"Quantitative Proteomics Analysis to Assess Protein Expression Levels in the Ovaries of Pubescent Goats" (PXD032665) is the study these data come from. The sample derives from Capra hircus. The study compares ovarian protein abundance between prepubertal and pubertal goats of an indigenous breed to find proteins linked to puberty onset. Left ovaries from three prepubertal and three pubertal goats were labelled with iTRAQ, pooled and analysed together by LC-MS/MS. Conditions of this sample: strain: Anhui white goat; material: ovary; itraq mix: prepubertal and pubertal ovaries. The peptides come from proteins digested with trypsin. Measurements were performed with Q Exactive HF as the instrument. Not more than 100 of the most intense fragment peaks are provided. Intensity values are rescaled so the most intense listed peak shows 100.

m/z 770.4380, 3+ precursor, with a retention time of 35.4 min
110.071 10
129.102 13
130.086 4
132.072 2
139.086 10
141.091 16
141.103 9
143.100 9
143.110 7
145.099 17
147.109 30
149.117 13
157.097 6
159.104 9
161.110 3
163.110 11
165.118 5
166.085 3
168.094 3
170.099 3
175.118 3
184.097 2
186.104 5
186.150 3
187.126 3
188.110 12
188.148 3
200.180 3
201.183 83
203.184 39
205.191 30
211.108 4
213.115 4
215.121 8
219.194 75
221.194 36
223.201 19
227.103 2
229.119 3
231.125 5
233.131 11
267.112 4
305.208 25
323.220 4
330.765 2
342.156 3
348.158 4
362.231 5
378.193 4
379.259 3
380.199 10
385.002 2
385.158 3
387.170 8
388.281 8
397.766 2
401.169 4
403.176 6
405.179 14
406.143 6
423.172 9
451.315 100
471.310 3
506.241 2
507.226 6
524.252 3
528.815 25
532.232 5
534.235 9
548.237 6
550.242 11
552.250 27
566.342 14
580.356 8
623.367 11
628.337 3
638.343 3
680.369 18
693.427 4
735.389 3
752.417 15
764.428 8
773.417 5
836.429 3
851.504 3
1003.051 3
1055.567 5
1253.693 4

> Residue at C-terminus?
Lysine, symbol K.

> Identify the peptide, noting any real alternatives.
1) (itraq8)-GK(itraq8)FN(deam)TSDVSAIEK(itraq8), near certain

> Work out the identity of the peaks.
mz,ion
305.208,whole tag
362.231,b1
397.766,b2^2
451.315,y1
528.815,b4^2
580.356,y2
680.369,b7^2
764.428,precursor-H2O^3
773.417,b9^2
851.504,y5
1253.693,y9

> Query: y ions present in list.
y1, y2, y5 and y9.

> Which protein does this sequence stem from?
hexokinase (A0A8C2SAV3), residues 389 to 401 (other genes whose proteins hold it: 10).

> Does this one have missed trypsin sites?
Cleavage did not occur after K2; the total is 1.

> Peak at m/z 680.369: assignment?
The peak at m/z 680.369 comes from b7^2, that is, the first 7 residues (GKFNTSD), charge 2+.